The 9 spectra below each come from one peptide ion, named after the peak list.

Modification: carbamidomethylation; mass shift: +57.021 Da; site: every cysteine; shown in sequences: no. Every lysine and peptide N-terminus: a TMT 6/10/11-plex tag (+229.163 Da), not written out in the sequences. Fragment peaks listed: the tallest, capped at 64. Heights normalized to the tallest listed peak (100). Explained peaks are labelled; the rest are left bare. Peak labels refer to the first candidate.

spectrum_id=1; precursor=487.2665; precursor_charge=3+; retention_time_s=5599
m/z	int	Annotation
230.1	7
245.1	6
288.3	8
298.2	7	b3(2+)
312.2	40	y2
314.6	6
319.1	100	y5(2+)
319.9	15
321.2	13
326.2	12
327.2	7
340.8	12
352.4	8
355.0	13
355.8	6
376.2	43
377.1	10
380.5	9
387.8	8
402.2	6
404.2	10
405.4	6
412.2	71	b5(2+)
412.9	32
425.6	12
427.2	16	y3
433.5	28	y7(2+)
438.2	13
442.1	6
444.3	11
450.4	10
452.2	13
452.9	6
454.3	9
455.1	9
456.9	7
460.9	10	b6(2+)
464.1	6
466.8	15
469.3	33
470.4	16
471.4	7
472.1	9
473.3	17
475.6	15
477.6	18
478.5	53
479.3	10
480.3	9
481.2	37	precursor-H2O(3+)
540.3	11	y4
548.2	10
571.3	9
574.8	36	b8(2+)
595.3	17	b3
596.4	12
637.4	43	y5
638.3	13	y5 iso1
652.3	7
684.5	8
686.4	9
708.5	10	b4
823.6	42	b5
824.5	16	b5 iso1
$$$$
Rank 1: HLDLDPLDHR
ID confidence: confident, 99%

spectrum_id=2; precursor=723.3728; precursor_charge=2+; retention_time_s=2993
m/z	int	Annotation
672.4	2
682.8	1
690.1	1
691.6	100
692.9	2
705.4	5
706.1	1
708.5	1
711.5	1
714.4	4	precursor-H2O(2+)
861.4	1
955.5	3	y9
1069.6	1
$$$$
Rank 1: M[Oxidation]NPSVSPANQR
ID confidence: fairly confident, 90%

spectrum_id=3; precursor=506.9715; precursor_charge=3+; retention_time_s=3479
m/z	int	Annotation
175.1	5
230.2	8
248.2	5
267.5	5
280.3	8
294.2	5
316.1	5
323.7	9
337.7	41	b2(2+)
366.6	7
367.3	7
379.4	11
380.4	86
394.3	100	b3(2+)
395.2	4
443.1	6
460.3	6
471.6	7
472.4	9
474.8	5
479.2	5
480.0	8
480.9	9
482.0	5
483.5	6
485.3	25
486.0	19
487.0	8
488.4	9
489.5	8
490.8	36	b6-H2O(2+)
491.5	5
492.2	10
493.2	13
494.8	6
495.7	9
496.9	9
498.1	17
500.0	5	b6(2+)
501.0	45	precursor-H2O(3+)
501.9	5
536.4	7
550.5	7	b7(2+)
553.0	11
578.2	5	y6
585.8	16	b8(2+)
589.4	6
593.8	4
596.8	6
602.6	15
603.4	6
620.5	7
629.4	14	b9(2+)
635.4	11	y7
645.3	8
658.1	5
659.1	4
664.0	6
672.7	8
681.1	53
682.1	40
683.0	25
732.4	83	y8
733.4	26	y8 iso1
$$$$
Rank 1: KSLPGGTASSR
ID confidence: confident, 99%

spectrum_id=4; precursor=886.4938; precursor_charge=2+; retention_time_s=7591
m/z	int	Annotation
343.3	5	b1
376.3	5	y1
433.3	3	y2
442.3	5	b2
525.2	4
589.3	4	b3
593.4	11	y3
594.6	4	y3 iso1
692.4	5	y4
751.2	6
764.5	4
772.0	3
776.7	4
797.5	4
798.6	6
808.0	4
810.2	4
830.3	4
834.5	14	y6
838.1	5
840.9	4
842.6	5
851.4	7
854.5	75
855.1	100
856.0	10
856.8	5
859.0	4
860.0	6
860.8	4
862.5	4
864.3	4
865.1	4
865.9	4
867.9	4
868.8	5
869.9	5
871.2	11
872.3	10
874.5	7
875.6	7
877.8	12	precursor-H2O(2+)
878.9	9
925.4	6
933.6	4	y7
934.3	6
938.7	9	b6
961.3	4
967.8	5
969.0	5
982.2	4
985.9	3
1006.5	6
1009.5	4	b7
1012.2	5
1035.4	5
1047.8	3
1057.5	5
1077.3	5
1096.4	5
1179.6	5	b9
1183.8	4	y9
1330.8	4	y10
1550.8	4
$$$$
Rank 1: LVM[Oxidation]SYVAAVCGK
ID confidence: fairly confident, 90%

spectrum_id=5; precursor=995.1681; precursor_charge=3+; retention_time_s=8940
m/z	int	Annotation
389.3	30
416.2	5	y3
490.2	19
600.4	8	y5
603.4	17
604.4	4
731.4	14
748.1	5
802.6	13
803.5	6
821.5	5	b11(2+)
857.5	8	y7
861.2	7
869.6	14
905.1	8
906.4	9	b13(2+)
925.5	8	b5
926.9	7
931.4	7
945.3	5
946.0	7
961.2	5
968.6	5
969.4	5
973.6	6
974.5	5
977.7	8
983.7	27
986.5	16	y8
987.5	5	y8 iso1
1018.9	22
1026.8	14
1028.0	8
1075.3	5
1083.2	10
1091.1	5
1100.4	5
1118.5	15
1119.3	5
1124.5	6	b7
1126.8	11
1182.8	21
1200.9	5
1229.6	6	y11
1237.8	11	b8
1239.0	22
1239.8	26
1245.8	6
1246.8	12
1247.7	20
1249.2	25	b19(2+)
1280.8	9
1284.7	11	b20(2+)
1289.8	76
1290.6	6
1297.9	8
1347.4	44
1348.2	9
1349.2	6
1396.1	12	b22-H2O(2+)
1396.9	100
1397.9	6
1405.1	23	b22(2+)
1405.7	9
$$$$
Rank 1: YCMQLAQIQEM[Oxidation]IGSVEEQLAQLR
ID confidence: fairly confident, 90%

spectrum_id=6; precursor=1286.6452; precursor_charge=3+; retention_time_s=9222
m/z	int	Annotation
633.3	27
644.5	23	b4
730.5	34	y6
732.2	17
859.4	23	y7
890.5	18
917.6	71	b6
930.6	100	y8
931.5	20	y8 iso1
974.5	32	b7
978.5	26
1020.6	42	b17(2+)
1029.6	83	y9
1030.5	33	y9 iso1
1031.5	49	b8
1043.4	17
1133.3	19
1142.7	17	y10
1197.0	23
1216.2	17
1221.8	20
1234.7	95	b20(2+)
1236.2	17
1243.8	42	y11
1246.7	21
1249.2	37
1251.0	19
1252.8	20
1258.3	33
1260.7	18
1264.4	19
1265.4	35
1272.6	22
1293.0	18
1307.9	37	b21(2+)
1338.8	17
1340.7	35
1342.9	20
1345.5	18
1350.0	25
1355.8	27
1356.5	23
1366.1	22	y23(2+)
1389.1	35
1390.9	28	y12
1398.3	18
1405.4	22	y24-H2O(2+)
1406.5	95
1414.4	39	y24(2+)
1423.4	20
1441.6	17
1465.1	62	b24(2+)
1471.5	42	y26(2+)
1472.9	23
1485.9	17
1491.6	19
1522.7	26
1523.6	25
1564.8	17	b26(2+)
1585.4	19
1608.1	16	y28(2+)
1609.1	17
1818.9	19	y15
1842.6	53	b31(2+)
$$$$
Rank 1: QQSACIGGPPNACLDQLQNWFTIVAESLQQVR
ID confidence: fairly confident, 90%

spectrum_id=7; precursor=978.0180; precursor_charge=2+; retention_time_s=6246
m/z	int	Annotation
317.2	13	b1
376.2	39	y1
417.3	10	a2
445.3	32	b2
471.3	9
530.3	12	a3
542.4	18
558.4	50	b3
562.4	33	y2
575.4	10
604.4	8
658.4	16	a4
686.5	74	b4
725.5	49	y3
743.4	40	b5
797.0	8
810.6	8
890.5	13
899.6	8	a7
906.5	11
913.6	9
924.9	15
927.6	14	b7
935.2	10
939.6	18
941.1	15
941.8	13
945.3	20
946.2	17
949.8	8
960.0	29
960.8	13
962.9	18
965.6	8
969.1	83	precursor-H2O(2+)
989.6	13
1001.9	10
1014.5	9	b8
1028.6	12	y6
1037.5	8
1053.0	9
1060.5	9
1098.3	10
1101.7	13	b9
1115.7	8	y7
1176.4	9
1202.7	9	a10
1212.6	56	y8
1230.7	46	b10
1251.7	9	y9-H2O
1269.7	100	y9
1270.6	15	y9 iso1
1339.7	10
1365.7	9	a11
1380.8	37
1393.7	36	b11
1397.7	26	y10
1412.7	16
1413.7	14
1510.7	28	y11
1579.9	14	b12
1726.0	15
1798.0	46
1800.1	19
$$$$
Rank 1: SQLQGPSSSEYWK
ID confidence: confident, 99%

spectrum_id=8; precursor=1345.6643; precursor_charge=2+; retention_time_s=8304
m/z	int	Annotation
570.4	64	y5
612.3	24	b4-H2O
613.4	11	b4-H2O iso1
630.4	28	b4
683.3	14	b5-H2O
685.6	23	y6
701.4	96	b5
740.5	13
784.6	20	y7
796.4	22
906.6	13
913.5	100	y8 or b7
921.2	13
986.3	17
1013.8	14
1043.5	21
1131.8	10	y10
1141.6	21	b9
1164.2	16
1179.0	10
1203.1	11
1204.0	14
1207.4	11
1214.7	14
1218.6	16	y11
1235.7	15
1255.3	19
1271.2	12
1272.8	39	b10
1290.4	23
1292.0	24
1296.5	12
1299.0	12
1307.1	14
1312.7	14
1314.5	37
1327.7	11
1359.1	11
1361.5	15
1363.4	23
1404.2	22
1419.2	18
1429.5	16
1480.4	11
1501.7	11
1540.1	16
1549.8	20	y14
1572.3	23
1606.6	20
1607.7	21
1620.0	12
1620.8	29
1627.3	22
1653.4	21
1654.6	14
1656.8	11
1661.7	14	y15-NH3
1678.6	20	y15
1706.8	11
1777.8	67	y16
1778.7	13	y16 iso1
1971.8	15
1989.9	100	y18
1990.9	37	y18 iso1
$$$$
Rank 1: AEVTAPDVEMSLSSMEVDVQAPR
ID confidence: confident, 99%

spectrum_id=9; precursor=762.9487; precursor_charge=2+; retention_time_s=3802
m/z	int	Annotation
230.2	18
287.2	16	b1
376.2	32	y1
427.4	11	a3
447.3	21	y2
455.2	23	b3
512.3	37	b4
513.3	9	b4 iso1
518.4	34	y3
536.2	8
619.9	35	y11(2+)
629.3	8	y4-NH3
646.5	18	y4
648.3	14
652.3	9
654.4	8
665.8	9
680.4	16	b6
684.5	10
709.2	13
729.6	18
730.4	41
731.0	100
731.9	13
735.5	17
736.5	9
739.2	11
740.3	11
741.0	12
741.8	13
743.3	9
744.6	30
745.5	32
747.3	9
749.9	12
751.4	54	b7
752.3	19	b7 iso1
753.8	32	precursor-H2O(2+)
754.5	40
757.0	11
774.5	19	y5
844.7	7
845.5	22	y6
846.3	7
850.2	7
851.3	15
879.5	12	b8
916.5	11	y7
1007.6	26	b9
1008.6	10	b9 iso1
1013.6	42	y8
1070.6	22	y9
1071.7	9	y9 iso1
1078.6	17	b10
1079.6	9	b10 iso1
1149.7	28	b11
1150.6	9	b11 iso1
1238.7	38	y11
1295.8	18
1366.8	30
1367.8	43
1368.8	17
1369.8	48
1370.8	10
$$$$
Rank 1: GPAGPAAQQAAK
ID confidence: confident, 99%

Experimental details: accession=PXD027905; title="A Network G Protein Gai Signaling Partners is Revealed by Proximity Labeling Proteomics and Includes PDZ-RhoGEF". This sample is of Homo sapiens origin. The protein sample was treated with trypsin for digestion. The measurements used Orbitrap Fusion as the mass spectrometer and CID for fragmentation. Fragments were measured at unit resolution, so match them within 0.5 m/z.